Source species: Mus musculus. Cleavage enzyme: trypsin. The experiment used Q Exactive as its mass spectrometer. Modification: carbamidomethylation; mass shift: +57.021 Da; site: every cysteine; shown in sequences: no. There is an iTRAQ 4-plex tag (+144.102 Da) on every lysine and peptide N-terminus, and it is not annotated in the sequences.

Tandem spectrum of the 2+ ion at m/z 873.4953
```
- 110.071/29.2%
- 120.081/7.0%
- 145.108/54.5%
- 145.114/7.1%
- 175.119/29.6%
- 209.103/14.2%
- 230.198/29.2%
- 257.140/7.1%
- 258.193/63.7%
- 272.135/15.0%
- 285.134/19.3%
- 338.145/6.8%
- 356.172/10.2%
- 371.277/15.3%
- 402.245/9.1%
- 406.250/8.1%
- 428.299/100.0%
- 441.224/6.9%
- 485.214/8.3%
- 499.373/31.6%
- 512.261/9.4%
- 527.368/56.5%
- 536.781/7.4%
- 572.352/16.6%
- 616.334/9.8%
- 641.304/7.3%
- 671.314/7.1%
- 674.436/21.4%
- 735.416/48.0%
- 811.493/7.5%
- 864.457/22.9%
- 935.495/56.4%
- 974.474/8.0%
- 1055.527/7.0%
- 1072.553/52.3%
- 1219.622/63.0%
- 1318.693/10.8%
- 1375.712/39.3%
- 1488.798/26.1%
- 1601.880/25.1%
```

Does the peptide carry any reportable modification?
Nope.

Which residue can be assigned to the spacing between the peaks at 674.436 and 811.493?
The residue mass of histidine (H) is 137.059, which matches the gap of 137.057.

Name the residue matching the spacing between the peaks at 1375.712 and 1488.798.
The difference is 113.086, which corresponds to leucine or isoleucine (L/I), residue mass 113.084.

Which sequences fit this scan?
- LIGVFHAEYGLLNR 99%

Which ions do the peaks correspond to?
H immonium = 110.071, F immonium = 120.081, tag ion = 145.108, y1+ = 175.119, internal HA = 209.103, a1+ = 230.198, internal FH-CO = 257.140, b1+ = 258.193, y2-NH3+ = 272.135, internal FH = 285.134, internal HAE = 338.145, internal FHA = 356.172, b2+ = 371.277, y3+ = 402.245, b3+ = 428.299, internal GVFH = 441.224, internal FHAE = 485.214, a4+ = 499.373, b4+ = 527.368, y9++ = 536.781, y5+ = 572.352, b10++ = 616.334, b5+ = 674.436, y6+ = 735.416, b6+ = 811.493, y7+ = 864.457, y8+ = 935.495, y9-NH3+ = 1055.527, y9+ = 1072.553, y10+ = 1219.622, y11+ = 1318.693, y12+ = 1375.712, y13+ = 1488.798

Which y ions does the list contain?
y1, y3, y5, y6, y7, y8, y9, y10, y11, y12 and y13.

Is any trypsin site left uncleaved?
Count: 0.

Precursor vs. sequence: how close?
+0.8 ppm, based on a calculated m/z of 873.4946.